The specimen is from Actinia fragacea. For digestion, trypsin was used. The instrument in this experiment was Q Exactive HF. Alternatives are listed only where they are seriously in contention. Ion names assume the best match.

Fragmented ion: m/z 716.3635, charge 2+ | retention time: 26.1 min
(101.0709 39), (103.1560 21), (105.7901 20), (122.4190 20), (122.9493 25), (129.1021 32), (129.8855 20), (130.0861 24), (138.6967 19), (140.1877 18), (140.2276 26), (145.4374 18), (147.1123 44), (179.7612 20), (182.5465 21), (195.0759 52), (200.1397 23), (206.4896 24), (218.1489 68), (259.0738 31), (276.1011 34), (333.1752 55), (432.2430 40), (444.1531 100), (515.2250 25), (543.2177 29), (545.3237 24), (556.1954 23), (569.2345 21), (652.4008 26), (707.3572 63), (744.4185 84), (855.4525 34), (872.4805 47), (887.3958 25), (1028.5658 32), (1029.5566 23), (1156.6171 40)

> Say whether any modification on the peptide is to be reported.
Yes, list oxidation on M2.

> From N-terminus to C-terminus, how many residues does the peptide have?
13 residues long.

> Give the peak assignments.
y1 = 147.1123 | y2 = 218.1489 | y3 = 333.1752 | y4 = 432.2430 | y5 = 545.3237 | y7 = 744.4185 | y8 = 872.4805 | y10 = 1028.5658 | y11 = 1156.6171 | b2 = 276.1011 | b8 = 887.3958 | y1-H2O = 129.1021 | y1-NH3 = 130.0861 | y2-H2O = 200.1397 | y8-NH3 = 855.4525 | b2-NH3 = 259.0738 | b4-NH3 = 444.1531 | b5-NH3 = 543.2177 | a1 = 101.0709 | precursor-H2O²⁺ = 707.3572

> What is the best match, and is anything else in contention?
QM[+15.9949]QGVQAQLVDAK (99%)

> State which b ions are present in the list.
b2 and b8.

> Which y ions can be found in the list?
y1, y2, y3, y4, y5, y7, y8, y10 and y11.

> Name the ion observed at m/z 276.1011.
The signal at m/z 276.1011 is annotated b2: the first 2 residues (QM), charge 1+.